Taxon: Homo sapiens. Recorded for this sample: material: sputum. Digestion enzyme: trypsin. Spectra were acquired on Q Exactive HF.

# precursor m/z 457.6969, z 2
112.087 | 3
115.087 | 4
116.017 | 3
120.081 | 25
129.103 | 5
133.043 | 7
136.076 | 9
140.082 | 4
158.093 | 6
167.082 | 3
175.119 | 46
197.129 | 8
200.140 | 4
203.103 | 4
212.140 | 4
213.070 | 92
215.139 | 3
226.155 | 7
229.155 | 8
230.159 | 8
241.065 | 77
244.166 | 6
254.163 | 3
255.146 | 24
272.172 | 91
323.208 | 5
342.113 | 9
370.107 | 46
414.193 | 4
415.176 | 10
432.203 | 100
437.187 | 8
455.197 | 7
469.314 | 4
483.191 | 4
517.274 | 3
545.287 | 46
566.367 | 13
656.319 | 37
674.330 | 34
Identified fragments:
112.087 → imm. R-NH3
116.017 → a1
133.043 → imm. C(cam)
158.093 → y1-NH3
175.119 → y1
213.070 → a2
241.065 → b2
254.163 → y2-H2O
255.146 → y2-NH3
272.172 → y2
342.113 → a3
370.107 → b3
414.193 → y3-H2O
415.176 → y3-NH3
432.203 → y3
455.197 → a4
483.191 → b4
545.287 → y4
656.319 → y5-H2O
674.330 → y5
Ranking: {"C(+39.99)PELC(+57.02)PR": "75%"}
Neutral mass: 913.379 Da